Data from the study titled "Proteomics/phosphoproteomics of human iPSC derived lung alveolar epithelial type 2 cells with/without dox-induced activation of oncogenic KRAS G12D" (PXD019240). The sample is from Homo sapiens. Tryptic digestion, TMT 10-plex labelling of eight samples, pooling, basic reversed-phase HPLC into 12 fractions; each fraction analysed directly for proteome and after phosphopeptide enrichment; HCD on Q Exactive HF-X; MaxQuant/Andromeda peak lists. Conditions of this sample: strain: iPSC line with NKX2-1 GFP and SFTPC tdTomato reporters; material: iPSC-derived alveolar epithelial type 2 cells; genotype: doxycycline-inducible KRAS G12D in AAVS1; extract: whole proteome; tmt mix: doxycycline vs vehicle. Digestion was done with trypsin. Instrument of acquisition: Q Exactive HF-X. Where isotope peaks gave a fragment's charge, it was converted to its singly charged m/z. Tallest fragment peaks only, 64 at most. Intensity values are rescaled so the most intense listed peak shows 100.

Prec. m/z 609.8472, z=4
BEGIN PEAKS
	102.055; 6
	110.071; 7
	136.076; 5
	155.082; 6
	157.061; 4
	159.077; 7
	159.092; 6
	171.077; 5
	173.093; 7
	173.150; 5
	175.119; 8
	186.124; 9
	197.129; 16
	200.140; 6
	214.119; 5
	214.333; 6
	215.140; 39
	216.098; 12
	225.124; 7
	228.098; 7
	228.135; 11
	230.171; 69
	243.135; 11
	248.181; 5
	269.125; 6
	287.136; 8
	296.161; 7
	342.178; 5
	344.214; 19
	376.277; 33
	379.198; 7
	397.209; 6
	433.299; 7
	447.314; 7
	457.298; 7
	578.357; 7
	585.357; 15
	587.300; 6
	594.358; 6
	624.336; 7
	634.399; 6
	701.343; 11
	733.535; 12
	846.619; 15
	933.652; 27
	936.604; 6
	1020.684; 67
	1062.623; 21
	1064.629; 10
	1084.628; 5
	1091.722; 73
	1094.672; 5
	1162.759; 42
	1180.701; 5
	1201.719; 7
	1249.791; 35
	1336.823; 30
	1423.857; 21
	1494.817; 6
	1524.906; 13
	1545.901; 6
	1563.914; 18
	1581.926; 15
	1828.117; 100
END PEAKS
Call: ELATNLNVGTSSSAASSLK(tmt)K(tmt)
Certainty: confident
PTMs: a TMT 6/10/11-plex tag on K19 and a TMT 6/10/11-plex tag on K20; Mass error: -1.6 ppm; Explained intensity: 65%; Bonds covered: 13 of 19; Neutral mass: 2435.360 Da; Residues the ladder does not order: E1-L2, A3-V8
Identified fragments: 102.055 is a1 | 155.082 is internal-AT-H2O | 159.077 is internal-GT | 173.093 is internal-AT | 186.124 is internal-NV-CO | 200.140 is internal-NL-CO | 214.119 is internal-NV | 215.140 is a2 | 216.098 is internal-TN | 225.124 is b2-H2O | 228.135 is internal-NL | 230.171 is tag ion | 243.135 is b2 | 269.125 is internal-ATN-H2O | 287.136 is internal-ATN | 296.161 is b3-H2O | 342.178 is internal-NLN | 376.277 is y1 | 397.209 is b4-H2O | 624.336 is b6-H2O | 733.535 is y2 | 846.619 is y3 | 933.652 is y4 | 1020.684 is y5 | 1091.722 is y6 | 1162.759 is y7 | 1249.791 is y8 | 1336.823 is y9 | 1423.857 is y10 | 1524.906 is y11 | 1563.914 is y12-H2O | 1581.926 is y12